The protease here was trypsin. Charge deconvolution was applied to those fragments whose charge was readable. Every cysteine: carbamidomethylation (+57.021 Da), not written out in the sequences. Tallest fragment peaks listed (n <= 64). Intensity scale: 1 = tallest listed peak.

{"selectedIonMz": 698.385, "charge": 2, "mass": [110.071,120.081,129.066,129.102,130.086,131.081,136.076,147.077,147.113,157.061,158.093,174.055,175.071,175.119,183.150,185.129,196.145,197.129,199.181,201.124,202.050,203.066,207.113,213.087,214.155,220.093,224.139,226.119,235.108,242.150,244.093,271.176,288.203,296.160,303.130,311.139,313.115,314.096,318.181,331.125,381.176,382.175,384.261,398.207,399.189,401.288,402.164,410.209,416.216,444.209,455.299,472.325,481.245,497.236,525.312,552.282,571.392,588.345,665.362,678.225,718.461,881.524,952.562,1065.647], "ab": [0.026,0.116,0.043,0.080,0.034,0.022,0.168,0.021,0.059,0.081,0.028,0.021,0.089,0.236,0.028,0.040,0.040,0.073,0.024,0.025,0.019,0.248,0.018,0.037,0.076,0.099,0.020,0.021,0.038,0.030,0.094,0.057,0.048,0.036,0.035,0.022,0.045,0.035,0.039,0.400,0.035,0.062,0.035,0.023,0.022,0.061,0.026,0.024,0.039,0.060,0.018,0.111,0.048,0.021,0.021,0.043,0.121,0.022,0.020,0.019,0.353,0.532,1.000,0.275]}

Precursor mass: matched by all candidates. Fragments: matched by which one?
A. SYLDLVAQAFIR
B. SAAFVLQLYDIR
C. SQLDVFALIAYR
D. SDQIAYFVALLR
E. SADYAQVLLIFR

D
Matched b and y ions by option: 2 for A, 2 for B, 3 for C, 12 for D and 1 for E.

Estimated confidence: near certain, 99%
Matched peaks: 175.119 (y1) | 288.203 (y2) | 401.288 (y3) | 472.325 (y4) | 571.392 (y5) | 718.461 (y6) | 881.524 (y7) | 952.562 (y8) | 1065.647 (y9) | 203.066 (b2) | 331.125 (b3) | 444.209 (b4) | 158.093 (y1-NH3) | 271.176 (y2-NH3) | 384.261 (y3-NH3) | 455.299 (y4-NH3) | 313.115 (b3-H2O) | 314.096 (b3-NH3) | 497.236 (b5-H2O) | 175.071 (a2) | 303.130 (a3) | 416.216 (a4) | 185.129 (int(IA)) | 207.113 (int(AY-CO)) | 214.155 (int(QI-CO)) | 235.108 (int(AY)) | 242.150 (int(QI)) | 244.093 (int(DQ)) | 311.139 (int(YF)) | 318.181 (int(FVA)) | 382.175 (int(AYF)) | 410.209 (int(YFV)) | 481.245 (int(AYFV)) | 120.081 (F immonium) | 136.076 (Y immonium)